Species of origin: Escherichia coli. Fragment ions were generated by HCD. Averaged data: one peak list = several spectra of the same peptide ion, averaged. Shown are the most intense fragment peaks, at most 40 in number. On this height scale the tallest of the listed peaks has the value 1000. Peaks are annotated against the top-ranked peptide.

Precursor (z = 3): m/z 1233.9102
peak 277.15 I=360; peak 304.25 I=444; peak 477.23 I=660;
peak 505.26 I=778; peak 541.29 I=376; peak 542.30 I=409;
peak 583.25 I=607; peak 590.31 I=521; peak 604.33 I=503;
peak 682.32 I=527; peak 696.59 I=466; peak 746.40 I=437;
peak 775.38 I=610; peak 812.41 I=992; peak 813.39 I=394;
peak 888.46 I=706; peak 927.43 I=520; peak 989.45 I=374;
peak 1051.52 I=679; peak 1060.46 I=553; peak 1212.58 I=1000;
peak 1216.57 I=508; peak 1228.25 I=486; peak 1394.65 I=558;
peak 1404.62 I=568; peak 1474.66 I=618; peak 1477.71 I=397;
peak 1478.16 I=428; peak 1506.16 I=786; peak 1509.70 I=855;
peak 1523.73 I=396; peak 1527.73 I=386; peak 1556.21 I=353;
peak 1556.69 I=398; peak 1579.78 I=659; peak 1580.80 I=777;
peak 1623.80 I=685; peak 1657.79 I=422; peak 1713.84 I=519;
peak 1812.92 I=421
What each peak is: 505.26 is y5+ | 604.33 is y6+ +V | 888.46 is y9+ +NAV | 1051.52 is y10+ +Y | 1523.73 is y14+ | 1580.80 is y15+ +G | 927.43 is y18++ +SAD | 1394.65 is y27++ | 1509.70 is y29++ +MV | 583.25 is b5+ | 682.32 is b6+ +V | 1060.46 is b20++ | 1477.71 is y29-CH4SO++ | 1212.58 is p-CH4SO+++ | 1228.25 is p-NH3+++
Peptide candidates:
  C(+39.99)DKPVVMVGAMRPSTSM(+15.99)SADGPFN(+0.98)LYNAVVTAADK (tentative, 45%)
  C(+39.99)DKPVVMVGAM(+15.99)RPSTSMSADGPFN(+0.98)LYNAVVTAADK (tentative, 40%)
Source protein: L-asparaginase 2 (ansB, P00805) | Protein positions: 127-161 | Species: Escherichia coli